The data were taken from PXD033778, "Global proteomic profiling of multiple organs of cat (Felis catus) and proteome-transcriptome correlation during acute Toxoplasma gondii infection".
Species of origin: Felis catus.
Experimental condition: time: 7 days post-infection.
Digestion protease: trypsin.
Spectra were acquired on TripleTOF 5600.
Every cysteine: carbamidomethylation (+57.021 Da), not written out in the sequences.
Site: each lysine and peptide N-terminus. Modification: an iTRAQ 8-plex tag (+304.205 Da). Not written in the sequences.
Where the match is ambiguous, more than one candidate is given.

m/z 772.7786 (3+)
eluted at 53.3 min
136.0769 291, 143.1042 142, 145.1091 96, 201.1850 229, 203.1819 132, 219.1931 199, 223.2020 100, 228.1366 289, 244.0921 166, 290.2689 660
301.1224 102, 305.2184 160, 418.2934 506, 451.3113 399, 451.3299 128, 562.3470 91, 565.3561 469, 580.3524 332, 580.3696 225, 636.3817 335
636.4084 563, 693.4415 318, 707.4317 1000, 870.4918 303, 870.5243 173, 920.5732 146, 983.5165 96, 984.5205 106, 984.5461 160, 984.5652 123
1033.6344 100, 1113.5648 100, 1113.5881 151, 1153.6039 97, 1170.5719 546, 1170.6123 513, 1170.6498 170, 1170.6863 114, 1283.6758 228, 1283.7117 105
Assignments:
451.3113: y1
580.3524: y2
693.4415: y3
920.5732: y5
1033.6344: y6
418.2934: b1
565.3561: b2
636.4084: b3
707.4317: b4
870.4918: b5
984.5461: b6
1113.5881: b7
1170.6123: b8
1283.6758: b9
562.3470: y2-H2O
1153.6039: b8-NH3
244.0921: int NE
136.0769: imm Y
Best match: LFAAYNEGIINLLEK, 99%
Modifications: only the fixed ones; Calculated mass: 2315.3350 Da; Precursor mass error: -9.1 ppm; Intensity explained: 57%; Organism: Felis catus; Observed mass: 2315.314 Da; Stretches of unproven order: N11-L12